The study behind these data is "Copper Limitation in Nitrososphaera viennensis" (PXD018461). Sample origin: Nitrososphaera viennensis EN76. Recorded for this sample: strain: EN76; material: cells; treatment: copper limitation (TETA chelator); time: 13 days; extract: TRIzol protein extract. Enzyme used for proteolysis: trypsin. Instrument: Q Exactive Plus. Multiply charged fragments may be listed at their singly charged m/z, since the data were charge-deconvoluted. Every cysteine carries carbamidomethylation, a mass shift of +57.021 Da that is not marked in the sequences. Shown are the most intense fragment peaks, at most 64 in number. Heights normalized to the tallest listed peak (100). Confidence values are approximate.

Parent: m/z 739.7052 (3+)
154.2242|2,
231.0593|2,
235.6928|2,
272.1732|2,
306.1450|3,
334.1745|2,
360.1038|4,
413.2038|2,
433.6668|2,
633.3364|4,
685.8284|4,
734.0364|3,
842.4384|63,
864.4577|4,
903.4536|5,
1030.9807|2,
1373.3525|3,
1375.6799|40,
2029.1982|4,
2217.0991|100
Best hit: (ac)-SDDIYREIILDHYRNPR
Assignment confidence: 60%
Could also be: none
Assigned peaks: 272.1732 (y(2)) | 842.4384 (y(6)) | 360.1038 (b(3)) | 1375.6799 (b(11)) | 413.2038 (y(6)-NH3++) | 864.4577 (y(13)-NH3++) | 734.0364 (precursor-NH3+++) | 2217.0991 (precursor) | 231.0593 (internal DD)